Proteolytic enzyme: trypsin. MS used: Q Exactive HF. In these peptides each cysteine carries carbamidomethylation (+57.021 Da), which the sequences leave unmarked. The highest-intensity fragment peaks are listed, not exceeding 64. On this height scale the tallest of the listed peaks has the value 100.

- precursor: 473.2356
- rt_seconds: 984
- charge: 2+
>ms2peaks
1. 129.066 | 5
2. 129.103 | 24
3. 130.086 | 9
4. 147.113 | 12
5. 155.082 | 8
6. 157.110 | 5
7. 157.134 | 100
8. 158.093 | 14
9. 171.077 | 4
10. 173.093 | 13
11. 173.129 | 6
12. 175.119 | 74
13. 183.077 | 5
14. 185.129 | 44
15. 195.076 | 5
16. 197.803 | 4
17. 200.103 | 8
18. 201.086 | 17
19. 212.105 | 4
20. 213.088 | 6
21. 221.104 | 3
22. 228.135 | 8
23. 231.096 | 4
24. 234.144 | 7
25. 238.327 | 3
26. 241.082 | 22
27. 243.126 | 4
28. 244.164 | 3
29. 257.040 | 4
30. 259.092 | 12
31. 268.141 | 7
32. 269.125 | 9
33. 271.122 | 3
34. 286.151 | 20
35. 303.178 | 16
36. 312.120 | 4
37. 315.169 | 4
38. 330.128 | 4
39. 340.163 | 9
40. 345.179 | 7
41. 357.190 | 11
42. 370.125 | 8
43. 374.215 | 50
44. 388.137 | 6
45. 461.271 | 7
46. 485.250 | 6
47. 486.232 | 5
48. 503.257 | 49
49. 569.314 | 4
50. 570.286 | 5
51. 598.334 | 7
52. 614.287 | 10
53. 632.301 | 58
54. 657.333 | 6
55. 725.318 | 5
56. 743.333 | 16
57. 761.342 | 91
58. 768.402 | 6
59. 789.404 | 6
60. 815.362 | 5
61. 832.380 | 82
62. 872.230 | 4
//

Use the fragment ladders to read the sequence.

The neutral mass is 944.457 Da for the 2+ precursor at m/z 473.2356.

y series, read from the C-terminus, starting from water plus a proton (19.018):
y1 175.119: +156.101 = R
y2 303.178: +128.059 = Q
y3 374.215: +71.037 = A
y4 503.257: +129.042 = E
y5 632.301: +129.044 = E
y6 761.342: +129.041 = E
y7 832.380: +71.038 = A
What remains between the final y ion and the whole peptide (MH+)? 113.08 = L/I

The matched peptide is LAEEEAQR, calculated mass 944.456 Da. The ladders do not distinguish L from I.

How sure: 99%
Labelled peaks: y1-H2O (157.110) | a2 (157.134) | y1-NH3 (158.093) | internal-AE-CO (173.093) | y1 (175.119) | internal-AE-H2O (183.077) | b2 (185.129) | internal-AQ (200.103) | internal-AE (201.086) | internal-EE-CO (231.096) | internal-EE-H2O (241.082) | y4-H2O^2 (243.126) | internal-EE (259.092) | y2-NH3 (286.151) | y2 (303.178) | internal-AEE-H2O (312.120) | internal-AEE (330.128) | y3-NH3 (357.190) | internal-EEE-H2O (370.125) | y3 (374.215) | internal-EEE (388.137) | y4-H2O (485.250) | y4-NH3 (486.232) | y4 (503.257) | y5-H2O (614.287) | y5 (632.301) | y6-H2O (743.333) | y6 (761.342) | y7 (832.380)